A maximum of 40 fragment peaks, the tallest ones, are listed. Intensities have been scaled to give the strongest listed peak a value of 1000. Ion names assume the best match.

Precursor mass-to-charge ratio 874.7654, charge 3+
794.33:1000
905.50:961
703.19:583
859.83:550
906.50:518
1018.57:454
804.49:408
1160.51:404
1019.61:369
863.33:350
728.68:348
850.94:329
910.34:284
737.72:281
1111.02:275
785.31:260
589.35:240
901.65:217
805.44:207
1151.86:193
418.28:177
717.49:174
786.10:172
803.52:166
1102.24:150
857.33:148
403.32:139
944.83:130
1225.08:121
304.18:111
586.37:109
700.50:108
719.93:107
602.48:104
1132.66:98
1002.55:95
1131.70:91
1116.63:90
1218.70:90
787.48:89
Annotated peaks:
304.18 → y2
403.32 → y3
589.35 → y5
717.49 → y6
804.49 → y7
905.50 → y8
1018.57 → y9
1131.70 → y10
1218.70 → y11
418.28 → b2
586.37 → b4
700.50 → b5
787.48 → b6
1002.55 → b8
1116.63 → b9
602.48 → b10^2+
703.19 → b12^2+
859.83 → b15^2+
910.34 → b16^2+
1111.02 → b20^2+
1160.51 → b21^2+
1225.08 → b22^2+
805.44 → y7 M+1
906.50 → y8 M+1
1019.61 → y9 M+1
Call: [TMT6plex]-STPANSNTNSNSSLITSQDAVER
Assignment confidence: confident, 99%
Mods: a TMT 6/10/11-plex tag on the N-terminus
Chemical formula: C102[13C]4H177N32[15N]O44
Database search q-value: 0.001
Taxon: Homo sapiens
Observed mass: 2621.274 Da
Peptide ends: one end was not made by the enzyme
Order not fixed by the main ion series: S1-T2, P3-A4, N7-T8, N11-S12, D19-A20

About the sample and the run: The sample was obtained from Homo sapiens. Conditions of this sample: run type: fraction series; strain: Jurkat; material: cells; health: T-cell acute lymphoblastic leukemia cell line; time: 4 hours; tmt channels: vehicle (DMSO) x3, ALV1 1 µM, ALV2 1 µM; fraction: 12. Proteins were cut into peptides with trypsin. Setup: Orbitrap Fusion Lumos, CID. Fragments were measured at unit resolution, so match them within 0.5 m/z.